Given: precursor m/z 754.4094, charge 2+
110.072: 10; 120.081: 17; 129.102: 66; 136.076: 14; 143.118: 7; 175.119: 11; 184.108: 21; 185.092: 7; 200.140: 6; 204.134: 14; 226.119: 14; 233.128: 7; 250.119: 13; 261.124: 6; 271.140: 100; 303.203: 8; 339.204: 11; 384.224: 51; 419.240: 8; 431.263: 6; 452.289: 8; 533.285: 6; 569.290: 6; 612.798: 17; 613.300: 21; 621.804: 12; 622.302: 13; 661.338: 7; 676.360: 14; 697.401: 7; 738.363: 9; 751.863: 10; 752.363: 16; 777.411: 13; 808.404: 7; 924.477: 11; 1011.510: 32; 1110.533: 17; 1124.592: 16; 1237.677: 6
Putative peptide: (+57.02)-VNLLSFTGSTQVGK
Match confidence: 0.70
Also possible: other 0.30
Assigned peaks: [(120.081, "Imm-F"), (129.102, "a_1"), (204.134, "y_2"), (271.140, "b_2"), (303.203, "y_3"), (384.224, "b_3"), (431.263, "y_4"), (676.360, "y_7"), (777.411, "y_8"), (924.477, "y_9"), (1011.510, "y_10"), (1124.592, "y_11"), (1237.677, "y_12")]

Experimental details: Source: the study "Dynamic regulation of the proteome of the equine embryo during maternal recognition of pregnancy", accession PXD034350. organism=Equus caballus. The sample: material: embryo (conceptus). Digestion of the proteins employed trypsin. The mass spectrometer used was Q Exactive HF, with HCD as the fragmentation method.